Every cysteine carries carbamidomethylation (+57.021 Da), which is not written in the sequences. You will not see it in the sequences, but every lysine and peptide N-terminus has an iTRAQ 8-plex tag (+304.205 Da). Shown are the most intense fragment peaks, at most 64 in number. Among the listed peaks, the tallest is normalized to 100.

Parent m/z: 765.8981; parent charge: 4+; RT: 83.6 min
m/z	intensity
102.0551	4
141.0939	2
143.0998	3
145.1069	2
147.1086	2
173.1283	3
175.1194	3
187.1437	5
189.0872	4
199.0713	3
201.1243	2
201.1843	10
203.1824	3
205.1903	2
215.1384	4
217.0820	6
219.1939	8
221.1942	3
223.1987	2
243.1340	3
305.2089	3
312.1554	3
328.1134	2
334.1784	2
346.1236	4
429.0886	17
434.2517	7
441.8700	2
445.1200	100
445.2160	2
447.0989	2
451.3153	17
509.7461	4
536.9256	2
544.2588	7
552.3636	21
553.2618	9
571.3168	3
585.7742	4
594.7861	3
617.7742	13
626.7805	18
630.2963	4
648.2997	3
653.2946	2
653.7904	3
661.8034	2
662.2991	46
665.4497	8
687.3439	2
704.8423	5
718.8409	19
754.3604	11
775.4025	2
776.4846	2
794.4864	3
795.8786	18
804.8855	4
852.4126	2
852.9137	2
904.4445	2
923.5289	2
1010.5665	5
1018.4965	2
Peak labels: 102.0551 immonium E, 173.1283 internal SI-CO, 187.1437 internal TI-CO, 189.0872 internal ES-CO, 199.0713 internal ES-H2O, 201.1243 internal SI, 215.1384 internal TI, 217.0820 internal ES, 243.1340 internal IE, 305.2089 cleaved tag, 328.1134 internal SEE-H2O, 346.1236 internal SEE, 434.2517 b1, 451.3153 y1, 509.7461 b6++, 544.2588 b7-H2O++, 552.3636 y2, 553.2618 b7++, 571.3168 b2, 617.7742 b8-H2O++, 626.7805 b8++, 653.2946 b9-H2O++, 653.7904 b9-NH3++, 662.2991 b9++, 665.4497 y3, 718.8409 b10++, 754.3604 b11++, 775.4025 b4, 776.4846 y4-H2O, 794.4864 y4, 795.8786 b12-H2O++, 804.8855 b12++, 852.4126 b13-H2O++, 852.9137 b13-NH3++, 904.4445 b5, 923.5289 y5, 1010.5665 y6, 1018.4965 b6
Best candidate: EHGFENSM[Oxidation]ALATIESISEELTK - 99%
Chemical formula: C118[13C]14H214N32[15N]2O46S; Calculated mass: 3059.5583 Da; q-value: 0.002; Protein: Synaptotagmin-like protein 5 (Sytl5, Q812E4); Stretches of unproven order: G3-F4, I13-I16

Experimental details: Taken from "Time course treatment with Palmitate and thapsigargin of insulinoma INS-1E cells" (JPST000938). In terms of species, the sample is from Rattus rattus. Experimental condition: material: INS-1E insulinoma cells; strain: INS-1E. Digestion enzyme: trypsin. Spectra were recorded on LTQ Orbitrap Velos using HCD fragmentation.